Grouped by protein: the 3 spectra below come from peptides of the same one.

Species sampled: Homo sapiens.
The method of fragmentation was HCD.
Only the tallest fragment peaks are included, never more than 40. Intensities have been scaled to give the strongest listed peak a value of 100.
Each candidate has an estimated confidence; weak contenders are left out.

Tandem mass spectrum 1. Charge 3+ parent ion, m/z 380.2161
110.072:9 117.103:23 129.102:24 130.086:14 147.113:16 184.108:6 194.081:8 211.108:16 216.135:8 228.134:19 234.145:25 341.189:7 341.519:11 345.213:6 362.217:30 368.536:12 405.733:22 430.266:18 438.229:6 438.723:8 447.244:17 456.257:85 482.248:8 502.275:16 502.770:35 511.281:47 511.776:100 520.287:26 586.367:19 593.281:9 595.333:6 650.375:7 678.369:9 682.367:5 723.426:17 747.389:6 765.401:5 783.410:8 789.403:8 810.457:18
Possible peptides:
  VQTSHRPVSK (99%)
What each peak is:
- y1 +K, 147.11
- y2 +S, 234.15
- y4 +PV, 430.27
- y5 +R, 586.37
- y6 +H, 723.43
- y6^2, 362.22
- y7 +S, 810.46
- y7^2, 405.73
- y8^2 +T, 456.26
- y9^2 +Q, 520.29
- b2 +VQ, 228.13
- y1-H2O, 129.10
- y1-NH3, 130.09
- y2-H2O, 216.14
- y9-H2O^2, 511.28
- y9-NH3^2, 511.78
- b2-NH3, 211.11
- b7-NH3, 789.40
- TSHR internal, 482.25
- H immonium, 110.07

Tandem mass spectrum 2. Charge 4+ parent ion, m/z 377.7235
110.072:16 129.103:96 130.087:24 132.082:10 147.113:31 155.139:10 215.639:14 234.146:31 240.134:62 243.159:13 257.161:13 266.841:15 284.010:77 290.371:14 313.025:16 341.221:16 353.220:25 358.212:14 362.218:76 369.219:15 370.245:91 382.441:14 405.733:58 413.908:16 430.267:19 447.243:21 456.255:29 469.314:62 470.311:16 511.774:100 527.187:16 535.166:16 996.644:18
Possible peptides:
  KQLVQTSHRPVSK (99%)
What each peak is:
- y1 +K, 147.11
- y2 +S, 234.15
- y4 +PV, 430.27
- y4^2, 215.64
- y6^2 +HR, 362.22
- y7^2 +S, 405.73
- y8^2 +T, 456.26
- b2 +KQ, 257.16
- b3 +L, 370.25
- b4 +V, 469.31
- y1-H2O, 129.10
- y1-NH3, 130.09
- y9-NH3^2, 511.77
- b2-NH3, 240.13
- b3-NH3, 353.22
- QLV internal, 341.22
- H immonium, 110.07

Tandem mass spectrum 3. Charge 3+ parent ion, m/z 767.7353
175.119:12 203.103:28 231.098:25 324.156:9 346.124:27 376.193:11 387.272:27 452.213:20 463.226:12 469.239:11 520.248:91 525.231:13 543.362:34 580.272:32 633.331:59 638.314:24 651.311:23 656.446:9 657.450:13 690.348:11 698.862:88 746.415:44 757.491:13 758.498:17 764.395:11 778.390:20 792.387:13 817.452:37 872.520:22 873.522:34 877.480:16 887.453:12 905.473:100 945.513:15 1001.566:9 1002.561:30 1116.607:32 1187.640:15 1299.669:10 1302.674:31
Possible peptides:
  LPDSPQPGLPPEQQALLGSGGSR (99%)
What each peak is:
- y1 +R, 175.12
- y4 +GGS, 376.19
- y5 +S, 463.23
- y6 +G, 520.25
- y7 +L, 633.33
- y8 +L, 746.42
- y9 +A, 817.45
- y10 +Q, 945.51
- y13 +PEQ, 1299.67
- y14^2 +P, 698.86
- b6, 638.31
- b8 +PG, 792.39
- b9 +L, 905.47
- y14-NH3^2, 690.35
- a8, 764.40
- a9, 877.48
- PPE internal, 324.16
- PPEQ internal, 452.21
- PDSPQ internal, 525.23
- PPEQQ internal, 580.27
- PPEQQA internal, 651.31
Likely interfering peptide: TEDANEDTIGVLVR, charge 2, m/z 766.38; its peaks: b2 231.10, b3 346.12, y3 387.27, y5 543.36, y6 656.45, y7 757.49, y8 872.52, y9 1001.57

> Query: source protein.
Tumor necrosis factor receptor superfamily member 19L (RELT, Q969Z4).

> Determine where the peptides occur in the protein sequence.
KQLVQTSHRPVSK (251-263), VQTSHRPVSK (254-263), LPDSPQPGLPPEQQALLGSGGSR (380-402).

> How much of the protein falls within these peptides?
Together they cover 36 out of 430 residues (8%).